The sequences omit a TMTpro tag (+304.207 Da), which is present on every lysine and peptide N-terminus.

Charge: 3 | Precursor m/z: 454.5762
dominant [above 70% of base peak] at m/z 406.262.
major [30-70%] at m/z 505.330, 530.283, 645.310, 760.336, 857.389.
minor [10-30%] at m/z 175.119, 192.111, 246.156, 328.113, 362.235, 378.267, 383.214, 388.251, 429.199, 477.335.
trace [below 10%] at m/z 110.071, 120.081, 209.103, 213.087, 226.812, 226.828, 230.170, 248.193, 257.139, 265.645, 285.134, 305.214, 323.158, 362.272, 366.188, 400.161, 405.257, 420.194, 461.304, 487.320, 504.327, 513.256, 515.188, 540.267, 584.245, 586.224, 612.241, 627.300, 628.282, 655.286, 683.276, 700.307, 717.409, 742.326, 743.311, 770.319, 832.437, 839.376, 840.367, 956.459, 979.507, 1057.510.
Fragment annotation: b1 = 406.262, b2 = 505.330, y6 = 760.336, y4 = 530.283, y7 = 857.389, y5 = 645.310, y3 = 383.214, y2 = 246.156, a2 = 477.335, y7++ = 429.199, y3++ = 192.111, int(PDD) = 328.113, y1 = 175.119, a1 = 378.267, immonium H = 110.071, immonium F = 120.081, tag ion = 305.214, b2-H2O = 487.320, b5 = 832.437, int(PD) = 213.087, y3-NH3 = 366.188, y4++ = 265.645, int(FH) = 285.134, y6-NH3 = 743.311, y7-NH3 = 840.367, y4-NH3 = 513.256, y6-H2O = 742.326, b4 = 717.409, y5-NH3 = 628.282, int(DFH) = 400.161, y5++ = 323.158, int(DDFH) = 515.188, int(PDDFH) = 612.241, y7-H2O = 839.376, int(HA) = 209.103, y7-H2O++ = 420.194, int(PDDFHA) = 683.276, int(FH-CO) = 257.139, y5-H2O = 627.300, b6 = 979.507, y8 = 956.459
Candidates:
#1 TVPDDFHAR, almost certain, 99%
Modified residues: only the fixed ones
Cleavages seen: 8 of 8
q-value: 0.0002
Order not fixed by the main ion series: none

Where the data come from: Proteolysis was carried out with trypsin. These spectra were measured on Orbitrap Fusion Lumos.